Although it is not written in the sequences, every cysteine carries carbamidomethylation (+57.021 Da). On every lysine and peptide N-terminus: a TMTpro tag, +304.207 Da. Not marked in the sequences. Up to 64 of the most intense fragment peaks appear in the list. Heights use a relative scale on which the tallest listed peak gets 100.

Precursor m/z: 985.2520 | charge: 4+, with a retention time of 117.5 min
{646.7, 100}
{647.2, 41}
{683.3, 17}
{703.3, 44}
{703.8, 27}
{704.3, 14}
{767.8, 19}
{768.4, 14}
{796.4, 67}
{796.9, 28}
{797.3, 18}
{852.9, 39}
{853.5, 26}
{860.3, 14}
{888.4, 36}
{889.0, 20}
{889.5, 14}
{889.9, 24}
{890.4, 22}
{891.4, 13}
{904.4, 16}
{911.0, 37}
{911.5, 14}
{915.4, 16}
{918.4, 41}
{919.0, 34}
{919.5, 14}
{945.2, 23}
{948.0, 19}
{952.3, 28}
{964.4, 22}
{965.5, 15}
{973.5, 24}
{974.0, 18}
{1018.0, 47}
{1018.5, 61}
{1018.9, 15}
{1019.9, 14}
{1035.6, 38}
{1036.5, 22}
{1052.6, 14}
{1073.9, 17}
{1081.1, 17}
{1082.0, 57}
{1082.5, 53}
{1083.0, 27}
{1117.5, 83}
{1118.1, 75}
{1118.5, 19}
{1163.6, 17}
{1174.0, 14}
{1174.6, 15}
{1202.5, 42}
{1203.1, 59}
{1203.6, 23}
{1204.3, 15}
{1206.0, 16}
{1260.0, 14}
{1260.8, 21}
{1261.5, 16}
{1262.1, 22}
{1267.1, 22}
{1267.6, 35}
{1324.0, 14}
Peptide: TSTEQLAQELEGLAQAQGNSVLGQQLQEEAHGLR, 90%
Modifications: only the fixed ones; Monoisotopic mass: 3937.0102 Da; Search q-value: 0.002; Measured neutral mass: 3936.979 Da; Residues the ladder does not order: T1-L6, G12-L13, A16-Q17, G18-Q25, L26-R34
Fragment ions:
{646.7, 100} none
{647.2, 41} none
{683.3, 17} none
{703.3, 44} none
{703.8, 27} none
{704.3, 14} none
{767.8, 19} none
{768.4, 14} none
{796.4, 67} none
{796.9, 28} none
{797.3, 18} none
{852.9, 39} none
{853.5, 26} none
{860.3, 14} none
{888.4, 36} none
{889.0, 20} none
{889.5, 14} none
{889.9, 24} none
{890.4, 22} none
{891.4, 13} none
{904.4, 16} none
{911.0, 37} none
{911.5, 14} none
{915.4, 16} none
{918.4, 41} y17^2+
{919.0, 34} none
{919.5, 14} none
{945.2, 23} none
{948.0, 19} none
{952.3, 28} none
{964.4, 22} b6
{965.5, 15} b6 M+1
{973.5, 24} none
{974.0, 18} none
{1018.0, 47} y19^2+
{1018.5, 61} none
{1018.9, 15} none
{1019.9, 14} none
{1035.6, 38} b7
{1036.5, 22} b7 M+1
{1052.6, 14} y9
{1073.9, 17} none
{1081.1, 17} none
{1082.0, 57} y20^2+
{1082.5, 53} none
{1083.0, 27} none
{1117.5, 83} y21^2+
{1118.1, 75} none
{1118.5, 19} none
{1163.6, 17} b8
{1174.0, 14} none
{1174.6, 15} none
{1202.5, 42} none
{1203.1, 59} y23^2+
{1203.6, 23} none
{1204.3, 15} none
{1206.0, 16} none
{1260.0, 14} none
{1260.8, 21} none
{1261.5, 16} none
{1262.1, 22} none
{1267.1, 22} none
{1267.6, 35} y24^2+
{1324.0, 14} y25^2+

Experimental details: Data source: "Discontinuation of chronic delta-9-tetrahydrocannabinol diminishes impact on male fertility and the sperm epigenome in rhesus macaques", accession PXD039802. Taxonomy: Macaca mulatta. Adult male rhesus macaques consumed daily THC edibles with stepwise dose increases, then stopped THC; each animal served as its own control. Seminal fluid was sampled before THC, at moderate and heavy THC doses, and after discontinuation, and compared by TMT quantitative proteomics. Sample details: run type: fraction series; material: seminal fluid; mixed conditions: pre-THC, moderate THC, heavy THC and post-discontinuation samples plus pooled reference. Proteolytic enzyme: trypsin. Tandem mass spectra were obtained on Orbitrap Fusion. Fragment masses are of low resolution, good to about 0.5 m/z.